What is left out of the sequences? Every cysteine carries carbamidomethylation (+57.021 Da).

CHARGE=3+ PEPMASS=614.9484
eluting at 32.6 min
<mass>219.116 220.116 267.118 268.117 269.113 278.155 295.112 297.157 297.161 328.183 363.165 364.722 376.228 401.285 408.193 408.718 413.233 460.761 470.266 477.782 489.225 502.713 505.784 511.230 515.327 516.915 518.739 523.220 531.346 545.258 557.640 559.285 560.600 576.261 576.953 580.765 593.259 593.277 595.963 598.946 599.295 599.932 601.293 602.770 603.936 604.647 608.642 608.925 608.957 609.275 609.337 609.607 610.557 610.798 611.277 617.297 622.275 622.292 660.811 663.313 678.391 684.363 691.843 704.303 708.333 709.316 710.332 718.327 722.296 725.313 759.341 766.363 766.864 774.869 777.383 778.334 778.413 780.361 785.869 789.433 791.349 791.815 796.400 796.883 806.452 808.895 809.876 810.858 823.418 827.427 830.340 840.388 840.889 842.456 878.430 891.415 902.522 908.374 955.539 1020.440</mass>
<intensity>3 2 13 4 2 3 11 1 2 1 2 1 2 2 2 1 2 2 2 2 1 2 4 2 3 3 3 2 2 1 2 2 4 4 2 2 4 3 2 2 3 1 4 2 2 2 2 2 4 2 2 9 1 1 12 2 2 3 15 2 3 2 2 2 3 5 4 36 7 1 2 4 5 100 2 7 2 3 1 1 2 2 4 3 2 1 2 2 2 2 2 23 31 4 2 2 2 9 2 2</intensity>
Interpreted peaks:
- y2, 278.155
- y5, 593.259
- y6, 722.296
- y7, 908.374
- y8++, 518.739
- y10++, 611.277
- y11++, 660.811
- y12++, 718.327
- y13++, 774.869
- y13+++, 516.915
- y14++, 840.388
- b2, 295.112
- b3, 408.193
- b4, 523.220
- b5, 622.292
- y6-H2O, 704.303
- y10-NH3++, 602.770
- y12-H2O++, 709.316
- y13-NH3++, 766.363
- a2, 267.118
- p-H2O+++, 608.957
- p-NH3+++, 609.275
- internal IDV, 328.183
- y13-NH3++ isotope, 766.864
- y14++ isotope, 840.889
Potential peptides:
* YMIDVANKWEEGEMK, 0.99
PTMs: none
Molecular formula: C81H123N19O26S2
Calculated mass: 1841.8328 Da
Bonds covered: 10 of 14
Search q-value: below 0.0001

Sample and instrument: Source organism: Flavobacterium sp. F52. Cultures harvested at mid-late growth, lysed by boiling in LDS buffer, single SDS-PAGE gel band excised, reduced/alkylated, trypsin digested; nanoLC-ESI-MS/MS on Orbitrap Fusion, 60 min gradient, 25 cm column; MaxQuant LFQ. The sample: strain: DSM2064 (UW101); material: whole cells; medium: minimal A medium with glucose. Digestion of the proteins employed trypsin. The instrument was Orbitrap Fusion.